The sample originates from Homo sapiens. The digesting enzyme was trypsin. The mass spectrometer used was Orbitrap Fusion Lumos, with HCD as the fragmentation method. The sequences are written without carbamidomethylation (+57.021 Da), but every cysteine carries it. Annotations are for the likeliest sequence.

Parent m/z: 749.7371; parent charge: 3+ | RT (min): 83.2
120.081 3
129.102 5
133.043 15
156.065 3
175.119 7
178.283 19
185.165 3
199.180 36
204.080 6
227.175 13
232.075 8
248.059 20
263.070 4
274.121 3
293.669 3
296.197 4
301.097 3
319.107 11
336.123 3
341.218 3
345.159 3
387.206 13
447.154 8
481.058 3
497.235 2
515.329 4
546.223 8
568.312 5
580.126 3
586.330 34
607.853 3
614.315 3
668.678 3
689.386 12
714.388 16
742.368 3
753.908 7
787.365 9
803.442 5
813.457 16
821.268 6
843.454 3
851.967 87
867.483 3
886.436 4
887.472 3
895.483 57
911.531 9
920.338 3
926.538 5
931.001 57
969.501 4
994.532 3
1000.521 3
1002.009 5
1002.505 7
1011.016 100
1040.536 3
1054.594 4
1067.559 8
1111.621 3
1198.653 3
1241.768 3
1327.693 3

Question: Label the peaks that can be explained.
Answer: [(175.12, "y1+"), (515.33, "y4+"), (911.53, "y8+"), (607.85, "y10++"), (689.39, "y11++"), (753.91, "y12++"), (803.44, "y13++"), (851.97, "y14++"), (895.48, "y15++"), (931.00, "y16++"), (1011.02, "y17++"), (1067.56, "y18++"), (227.18, "b2+"), (387.21, "b3+"), (843.45, "y14-NH3++"), (1002.01, "y17-H2O++"), (1002.51, "y17-NH3++"), (199.18, "a2+"), (204.08, "internal-CA-CO"), (232.08, "internal-CA"), (274.12, "internal-LC"), (301.10, "internal-CAS-H2O"), (319.11, "internal-CAS"), (341.22, "internal-LLN"), (345.16, "internal-LCA"), (120.08, "immonium F"), (133.04, "immonium C(cam)")]

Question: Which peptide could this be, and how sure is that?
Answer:
1) LLCASPVEYFRPGLELLNR, very high, 99%

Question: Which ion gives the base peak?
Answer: Ion: y17++. m/z: 1011.016. Corresponds to the last 17 residues (CASPVEYFRPGLELLNR), charge 2+.